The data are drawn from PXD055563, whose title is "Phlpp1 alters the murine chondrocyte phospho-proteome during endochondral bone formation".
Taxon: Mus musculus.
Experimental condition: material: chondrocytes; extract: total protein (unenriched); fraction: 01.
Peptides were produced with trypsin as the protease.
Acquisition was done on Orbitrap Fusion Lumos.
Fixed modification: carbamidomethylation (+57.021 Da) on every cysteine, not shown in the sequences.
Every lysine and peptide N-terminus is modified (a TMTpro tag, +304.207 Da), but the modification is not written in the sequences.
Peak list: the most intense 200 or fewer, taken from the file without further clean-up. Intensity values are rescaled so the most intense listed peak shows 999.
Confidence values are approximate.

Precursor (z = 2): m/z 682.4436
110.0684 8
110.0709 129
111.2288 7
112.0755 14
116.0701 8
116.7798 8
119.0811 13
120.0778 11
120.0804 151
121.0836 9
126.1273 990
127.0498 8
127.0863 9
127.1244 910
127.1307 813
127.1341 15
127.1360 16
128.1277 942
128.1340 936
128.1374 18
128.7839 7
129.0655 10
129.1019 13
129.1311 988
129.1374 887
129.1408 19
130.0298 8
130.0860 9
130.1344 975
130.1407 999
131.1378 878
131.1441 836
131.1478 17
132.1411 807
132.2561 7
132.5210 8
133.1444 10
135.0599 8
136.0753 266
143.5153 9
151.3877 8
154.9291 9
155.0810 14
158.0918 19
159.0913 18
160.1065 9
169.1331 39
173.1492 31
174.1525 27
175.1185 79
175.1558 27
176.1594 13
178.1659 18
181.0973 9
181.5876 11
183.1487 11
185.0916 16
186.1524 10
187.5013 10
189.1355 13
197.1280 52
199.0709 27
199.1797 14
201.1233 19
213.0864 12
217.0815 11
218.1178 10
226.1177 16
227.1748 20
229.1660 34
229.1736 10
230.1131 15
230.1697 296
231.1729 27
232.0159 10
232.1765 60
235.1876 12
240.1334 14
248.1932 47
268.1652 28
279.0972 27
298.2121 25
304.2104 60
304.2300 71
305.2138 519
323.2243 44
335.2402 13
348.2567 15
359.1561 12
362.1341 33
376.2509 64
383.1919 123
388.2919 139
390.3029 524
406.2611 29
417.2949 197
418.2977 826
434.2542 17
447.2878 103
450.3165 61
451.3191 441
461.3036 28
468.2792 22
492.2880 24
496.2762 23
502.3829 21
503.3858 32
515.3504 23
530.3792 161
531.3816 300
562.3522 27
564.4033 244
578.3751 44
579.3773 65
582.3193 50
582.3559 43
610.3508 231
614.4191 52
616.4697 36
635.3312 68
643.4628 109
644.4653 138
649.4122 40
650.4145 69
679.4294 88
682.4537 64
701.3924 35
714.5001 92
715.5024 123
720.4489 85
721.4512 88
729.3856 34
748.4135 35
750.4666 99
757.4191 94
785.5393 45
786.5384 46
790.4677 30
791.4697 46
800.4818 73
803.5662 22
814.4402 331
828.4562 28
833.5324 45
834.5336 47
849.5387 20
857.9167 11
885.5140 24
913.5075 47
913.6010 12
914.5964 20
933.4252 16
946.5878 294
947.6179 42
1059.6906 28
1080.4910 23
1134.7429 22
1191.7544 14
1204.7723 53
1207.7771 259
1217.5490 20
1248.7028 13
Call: LPVADIK
Chance of being right: 0.70
Not ruled out: IPVADIK [0.30]
Peak identities, taking the likeliest candidate: 451.3191 = y1 | 564.4033 = y2 | 679.4294 = y3 | 750.4666 = y4 | 849.5387 = y5 | 946.5878 = y6 | 418.2977 = b1 | 515.3504 = b2 | 614.4191 = b3 | 800.4818 = b5 | 390.3029 = a1 | 268.1652 = internal-PVA | 383.1919 = internal-PVAD | 496.2762 = internal-PVADI | 305.2138 = cleaved tag | 126.1273 = tag reporter | 127.1244 = tag reporter | 127.1307 = tag reporter | 127.1341 = tag reporter | 127.1360 = tag reporter | 128.1277 = tag reporter | 128.1340 = tag reporter | 128.1374 = tag reporter | 129.1311 = tag reporter | 129.1374 = tag reporter | 129.1408 = tag reporter | 130.1344 = tag reporter | 130.1407 = tag reporter | 131.1378 = tag reporter | 131.1441 = tag reporter | 131.1478 = tag reporter | 132.1411 = tag reporter | 133.1444 = tag reporter
Probable co-eluting peptide: LLIAAQK/2 at m/z 682.96, with 531.3816 = b2 | 579.3773 = y2 | 644.4653 = b3 | 650.4145 = y3 | 715.5024 = b4 | 721.4512 = y4 | 786.5384 = b5 | 834.5336 = y5 | 914.5964 = b6 | 947.6179 = y6